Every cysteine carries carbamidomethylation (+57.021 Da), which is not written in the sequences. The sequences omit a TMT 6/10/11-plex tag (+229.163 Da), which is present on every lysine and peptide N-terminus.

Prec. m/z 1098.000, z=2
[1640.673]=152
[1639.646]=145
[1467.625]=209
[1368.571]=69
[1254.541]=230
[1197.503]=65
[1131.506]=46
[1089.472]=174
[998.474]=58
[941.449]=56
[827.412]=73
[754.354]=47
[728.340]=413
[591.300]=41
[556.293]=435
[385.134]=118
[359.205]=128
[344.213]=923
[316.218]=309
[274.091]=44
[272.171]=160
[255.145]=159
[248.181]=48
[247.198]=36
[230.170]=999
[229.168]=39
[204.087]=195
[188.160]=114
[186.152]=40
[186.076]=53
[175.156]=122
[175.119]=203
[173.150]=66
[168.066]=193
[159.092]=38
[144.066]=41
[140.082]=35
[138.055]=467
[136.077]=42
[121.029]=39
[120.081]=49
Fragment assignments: {"intact tag": 230.170, "b1": 344.213, "b3": 556.293, "b5": 728.340, "a1": 316.218, "y10": 1254.541, "y1": 175.119, "parent-NH3++": 1089.472, "y2": 272.171, "y2-NH3": 255.145, "y3": 359.205, "internal PDGD": 385.134, "b6": 827.412, "y11": 1368.571, "b8": 998.474, "b7": 941.449, "y6": 754.354, "imm Y": 136.077, "imm W": 159.092}
First choice: NPDGDVNGPWCYTMSPR
ID confidence: 99%
Not ruled out: none found
PTMs: only the fixed ones; Elemental formula: C91[13C]4H140N25[15N]O30S2; Protein match: Plasminogen (PLG, A0ABI7ZLQ3); Neutral mass: 2193.985 Da; Residues whose order the peaks leave open: P2-D3, G4-D5, P9-C11, Y12-M14

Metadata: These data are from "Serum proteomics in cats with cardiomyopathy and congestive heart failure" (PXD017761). The biological material was derived from Felis catus. The sample: material: serum. Peptides were generated by digestion with trypsin. The measurements were made on Q Exactive.